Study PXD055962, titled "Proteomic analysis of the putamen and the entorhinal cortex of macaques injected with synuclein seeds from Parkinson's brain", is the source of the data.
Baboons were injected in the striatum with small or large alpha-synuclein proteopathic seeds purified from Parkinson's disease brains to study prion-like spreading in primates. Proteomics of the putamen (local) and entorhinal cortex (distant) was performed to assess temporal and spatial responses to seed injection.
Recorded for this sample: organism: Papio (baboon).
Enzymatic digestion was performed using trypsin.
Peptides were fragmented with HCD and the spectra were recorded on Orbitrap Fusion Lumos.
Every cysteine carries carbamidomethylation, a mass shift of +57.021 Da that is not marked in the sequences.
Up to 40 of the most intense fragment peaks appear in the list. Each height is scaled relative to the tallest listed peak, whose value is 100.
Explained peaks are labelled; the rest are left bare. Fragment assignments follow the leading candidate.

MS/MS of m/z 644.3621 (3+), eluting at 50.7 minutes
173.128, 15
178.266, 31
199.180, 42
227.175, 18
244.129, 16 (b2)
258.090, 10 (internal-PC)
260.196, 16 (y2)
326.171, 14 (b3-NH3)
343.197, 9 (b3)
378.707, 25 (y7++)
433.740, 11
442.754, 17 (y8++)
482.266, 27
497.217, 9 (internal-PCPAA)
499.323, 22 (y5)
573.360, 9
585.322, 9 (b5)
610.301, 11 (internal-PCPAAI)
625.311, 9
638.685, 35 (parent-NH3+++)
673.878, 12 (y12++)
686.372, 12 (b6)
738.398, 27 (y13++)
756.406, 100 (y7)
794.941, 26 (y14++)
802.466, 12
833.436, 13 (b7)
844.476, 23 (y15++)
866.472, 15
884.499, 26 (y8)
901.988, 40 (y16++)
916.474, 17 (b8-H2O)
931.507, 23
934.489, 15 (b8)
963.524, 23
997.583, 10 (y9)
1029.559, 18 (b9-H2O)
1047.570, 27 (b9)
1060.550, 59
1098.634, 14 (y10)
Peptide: KDVLETFTIKPCPAAIK - very high, 99%
Calculated mass: 1930.0598 Da
Precursor error: +2.4 ppm
Intensity explained: 66%
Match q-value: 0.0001
Source protein: Tetraspanin (CD9, A0A2I3N1K6)
Precursor neutral mass: 1930.064 Da
Probable co-eluting peptide: LLEETQAELLK (2+), giving 227.18 = b2; 573.36 = y5; 802.47 = y7; 931.51 = y8; 1060.55 = y9